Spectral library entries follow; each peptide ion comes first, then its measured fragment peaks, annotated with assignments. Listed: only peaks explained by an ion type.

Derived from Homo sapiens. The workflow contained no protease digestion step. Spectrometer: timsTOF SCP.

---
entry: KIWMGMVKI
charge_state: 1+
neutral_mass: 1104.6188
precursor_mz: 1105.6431
masses: [228.174, 375.151, 419.182, 428.278, 490.305, 506.192, 531.312, 547.330, 559.307, 599.305, 616.335, 678.365, 719.370, 730.335, 747.369, 818.443, 846.439, 864.456, 974.536, 1087.646]
heights: [5, 6, 12, 7, 5, 31, 17, 55, 40, 5, 36, 6, 6, 6, 72, 29, 100, 36, 26, 9]
assignment: ["int. VK", "int. WMG", "int. MGMV", "b3", "y4", "int. WMGM", "a4", "y5", "b4", "b5-NH3", "b5", "y6", "a6", "b6-NH3", "b6", "a7", "b7", "y7", "b8", "p-H2O"]
Assignment confidence: 99%